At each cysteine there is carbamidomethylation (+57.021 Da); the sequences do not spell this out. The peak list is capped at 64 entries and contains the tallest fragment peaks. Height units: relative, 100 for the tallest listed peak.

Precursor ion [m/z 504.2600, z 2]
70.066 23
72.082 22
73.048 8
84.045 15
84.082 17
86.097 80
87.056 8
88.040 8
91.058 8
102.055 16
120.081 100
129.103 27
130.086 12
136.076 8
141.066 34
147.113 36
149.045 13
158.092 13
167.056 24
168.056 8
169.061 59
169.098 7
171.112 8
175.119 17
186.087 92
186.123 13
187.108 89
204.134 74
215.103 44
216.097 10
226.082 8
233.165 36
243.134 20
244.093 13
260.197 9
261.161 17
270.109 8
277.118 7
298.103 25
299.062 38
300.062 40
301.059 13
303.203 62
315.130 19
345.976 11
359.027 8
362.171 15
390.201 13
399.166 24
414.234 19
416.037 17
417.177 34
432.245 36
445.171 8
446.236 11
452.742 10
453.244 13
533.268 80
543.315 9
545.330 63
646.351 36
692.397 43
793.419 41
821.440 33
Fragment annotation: y1 (147.113) | y2 (204.134) | y3 (303.203) | y4 (432.245) | y5 (545.330) | y6 (692.397) | y7 (821.440) | b2 (186.087) | b3 (315.130) | y1-H2O (129.103) | y1-NH3 (130.086) | y2-H2O (186.123) | y2-NH3 (187.108) | y4-H2O (414.234) | b2-NH3 (169.061) | b3-NH3 (298.103) | b4-NH3 (445.171) | a2 (158.092) | internal NE-CO (216.097) | internal NE-H2O (226.082) | internal FL-CO (233.165) | internal LE (243.134) | internal NE (244.093) | internal FL (261.161) | internal EF (277.118) | internal EFL (390.201) | imm V (72.082) | imm E-H2O (84.045) | imm K-NH3 (84.082) | imm L/I (86.097) | imm N (87.056) | imm E (102.055) | imm F (120.081)
Best candidate: ANEFLEVGK isolated at M+1
Reliability: fairly high
Calculated monoisotopic mass: 1005.5131 Da
Bond coverage: 7 of 8
Source protein: Eukaryotic translation initiation factor 3 subunit A (EIF3A, Q14152)
Protein's organism: Homo sapiens
Residues whose order the peaks leave open: A1-N2

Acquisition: The sample under study is from Homo sapiens. The sample: material: cord blood-derived erythroid cells; fraction: SCX fraction 2; method: Q Exactive, label-free. Protease: trypsin. MS/MS fragmentation: HCD.